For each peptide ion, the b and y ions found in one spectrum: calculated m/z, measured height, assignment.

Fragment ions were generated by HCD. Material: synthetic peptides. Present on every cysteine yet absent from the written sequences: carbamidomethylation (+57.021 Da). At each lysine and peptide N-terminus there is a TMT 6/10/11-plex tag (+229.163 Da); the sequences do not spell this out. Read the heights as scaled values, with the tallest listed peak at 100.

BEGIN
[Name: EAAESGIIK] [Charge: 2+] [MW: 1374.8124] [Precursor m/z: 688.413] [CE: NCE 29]
|| mz || Int. || assignment ||
|| 1017.614 || 93 || y(8) ||
|| 1000.551 || 88 || b(8) ||
|| 946.577 || 76 || y(7) ||
|| 887.467 || 67 || b(7) ||
|| 875.540 || 51 || y(6) ||
|| 774.383 || 18 || b(6) ||
|| 746.497 || 100 || y(5) ||
|| 717.362 || 41 || b(5) ||
|| 659.465 || 23 || y(4) ||
|| 630.330 || 78 || b(4) ||
|| 501.287 || 44 || b(3) ||
|| 489.360 || 67 || y(2) ||
|| 430.250 || 17 || b(2) ||
|| 376.276 || 98 || y(1) ||
|| 359.213 || 81 || b(1) ||
END

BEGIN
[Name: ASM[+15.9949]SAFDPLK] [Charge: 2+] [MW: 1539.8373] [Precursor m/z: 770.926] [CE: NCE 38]
|| mz || Int. || assignment ||
|| 1006.577 || 3 || y(7) ||
|| 955.439 || 7 || b(7) ||
|| 919.545 || 3 || y(6) ||
|| 848.508 || 3 || y(5) ||
|| 840.412 || 1 || b(6) ||
|| 701.440 || 5 || y(4) ||
|| 693.344 || 2 || b(5) ||
|| 622.307 || 2 || b(4) ||
|| 586.413 || 100 || y(3) ||
|| 535.275 || 2 || b(3) ||
|| 489.360 || 4 || y(2) ||
|| 388.239 || 11 || b(2) ||
|| 376.276 || 32 || y(1) ||
|| 301.207 || 15 || b(1) ||
END

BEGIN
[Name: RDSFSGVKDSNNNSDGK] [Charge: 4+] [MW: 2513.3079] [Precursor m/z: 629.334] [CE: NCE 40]
|| mz || Int. || assignment ||
|| 978.521 || 7 || b(7) ||
|| 883.465 || 16 || b(12)²⁺ ||
|| 863.442 || 7 || y(6) ||
|| 826.444 || 19 || b(11)²⁺ ||
|| 818.439 || 8 || y(11)²⁺ ||
|| 749.399 || 11 || y(5) ||
|| 735.399 || 3 || b(4) ||
|| 725.906 || 26 || b(9)²⁺ ||
|| 668.393 || 5 || b(8)²⁺ ||
|| 656.338 || 3 || b(14)³⁺ ||
|| 635.356 || 35 || y(4) ||
|| 627.327 || 11 || b(13)³⁺ ||
|| 589.313 || 25 || b(12)³⁺ ||
|| 551.298 || 19 || b(11)³⁺ ||
|| 548.324 || 47 || y(3) ||
|| 513.284 || 10 || b(10)³⁺ ||
|| 501.298 || 9 || b(2) ||
|| 489.764 || 3 || b(7)²⁺ ||
|| 484.273 || 61 || b(9)³⁺ ||
|| 440.230 || 7 || b(6)²⁺ ||
|| 433.297 || 100 || y(2) ||
|| 411.719 || 7 || b(5)²⁺ ||
|| 386.271 || 4 || b(1) ||
|| 376.276 || 30 || y(1) ||
|| 294.669 || 5 || b(3)²⁺ ||
|| 251.153 || 21 || b(2)²⁺ ||
|| 193.639 || 2 || b(1)²⁺ ||
END